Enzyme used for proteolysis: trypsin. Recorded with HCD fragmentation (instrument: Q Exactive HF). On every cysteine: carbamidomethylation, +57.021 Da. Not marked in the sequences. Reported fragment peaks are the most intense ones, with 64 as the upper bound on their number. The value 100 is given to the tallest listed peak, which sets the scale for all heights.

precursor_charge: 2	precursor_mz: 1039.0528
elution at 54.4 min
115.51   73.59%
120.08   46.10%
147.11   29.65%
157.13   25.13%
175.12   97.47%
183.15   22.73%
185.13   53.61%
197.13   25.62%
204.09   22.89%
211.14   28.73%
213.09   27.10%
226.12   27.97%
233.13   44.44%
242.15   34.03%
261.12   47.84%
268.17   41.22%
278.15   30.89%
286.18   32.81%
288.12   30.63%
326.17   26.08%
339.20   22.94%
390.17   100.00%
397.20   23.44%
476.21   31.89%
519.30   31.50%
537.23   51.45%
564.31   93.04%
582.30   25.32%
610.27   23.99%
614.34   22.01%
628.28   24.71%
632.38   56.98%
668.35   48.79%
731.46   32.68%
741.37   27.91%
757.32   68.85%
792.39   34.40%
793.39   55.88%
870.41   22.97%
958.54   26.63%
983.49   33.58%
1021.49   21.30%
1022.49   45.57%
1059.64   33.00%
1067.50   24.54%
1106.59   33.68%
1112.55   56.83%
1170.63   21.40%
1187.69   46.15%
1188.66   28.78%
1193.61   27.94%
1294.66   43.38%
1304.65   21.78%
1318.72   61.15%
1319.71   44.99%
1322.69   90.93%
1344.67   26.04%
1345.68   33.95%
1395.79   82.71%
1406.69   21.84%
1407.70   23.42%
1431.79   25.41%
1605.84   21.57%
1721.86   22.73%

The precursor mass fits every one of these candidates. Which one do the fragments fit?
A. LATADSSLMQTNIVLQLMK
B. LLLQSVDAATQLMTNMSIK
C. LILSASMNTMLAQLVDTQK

A, sequence LATADSSLMQTNIVLQLMK. The b and y ions that match come to 12 for A, 1 for B and 1 for C.

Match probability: 99%
Peaks accounted for:
mz,ion
147.11,y1
278.15,y2
519.30,y4
632.38,y5
731.46,y6
1059.64,y9
1187.69,y10
1318.72,y11
1431.79,y12
1605.84,y14
185.13,b2
286.18,b3
261.12,y2-17
268.17,b3-18
339.20,b4-18
741.37,b8-18
157.13,a2
288.12,internal-TAD